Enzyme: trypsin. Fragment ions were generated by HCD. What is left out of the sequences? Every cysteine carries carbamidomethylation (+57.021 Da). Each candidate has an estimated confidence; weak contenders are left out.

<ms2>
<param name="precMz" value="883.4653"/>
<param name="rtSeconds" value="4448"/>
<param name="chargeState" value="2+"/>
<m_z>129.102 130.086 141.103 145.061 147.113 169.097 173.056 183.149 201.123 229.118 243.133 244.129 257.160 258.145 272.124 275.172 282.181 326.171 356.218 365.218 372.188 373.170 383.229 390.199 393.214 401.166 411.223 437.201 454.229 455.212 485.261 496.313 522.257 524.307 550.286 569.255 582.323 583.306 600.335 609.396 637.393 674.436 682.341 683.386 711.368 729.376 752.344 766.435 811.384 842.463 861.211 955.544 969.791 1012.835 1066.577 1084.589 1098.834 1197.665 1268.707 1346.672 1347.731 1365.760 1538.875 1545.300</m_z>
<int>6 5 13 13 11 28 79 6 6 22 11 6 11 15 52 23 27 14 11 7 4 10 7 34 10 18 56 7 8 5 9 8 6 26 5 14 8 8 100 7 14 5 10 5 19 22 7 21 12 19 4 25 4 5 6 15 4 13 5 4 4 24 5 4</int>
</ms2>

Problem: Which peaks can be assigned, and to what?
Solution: 147.113 = y1, 275.172 = y2, 390.199 = y3, 600.335 = y5, 729.376 = y6, 842.463 = y7, 955.544 = y8, 1084.589 = y9, 1197.665 = y10, 1268.707 = y11, 1365.760 = y12, 683.386 = y12^2, 173.056 = b1, 272.124 = b2, 401.166 = b3, 569.255 = b5, 682.341 = b6, 811.384 = b7, 129.102 = y1-18, 130.086 = y1-17, 257.160 = y2-18, 258.145 = y2-17, 372.188 = y3-18, 582.323 = y5-18, 583.306 = y5-17, 711.368 = y6-18, 1066.577 = y9-18, 145.061 = a1, 244.129 = a2, 373.170 = a3, 141.103 = int. PA-28, 169.097 = int. PA, 201.123 = int. VE-28, 229.118 = int. VE, 243.133 = int. LE, 282.181 = int. PAL, 326.171 = int. VEP, 356.218 = int. LEL, 411.223 = int. EPAL, 454.229 = int. PIDQ, 455.212 = int. EPID, 485.261 = int. ELLE, 524.307 = int. PALEL, 637.393 = int. PALELL

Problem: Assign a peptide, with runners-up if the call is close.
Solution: (+43.01)-EVEPALELLEPIDQK [confident]

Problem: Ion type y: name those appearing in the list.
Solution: y1, y2, y3, y5, y6, y7, y8, y9, y10, y11 and y12.

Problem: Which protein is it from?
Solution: Rab GDP dissociation inhibitor alpha (GDI1, P31150), residues 365 to 379.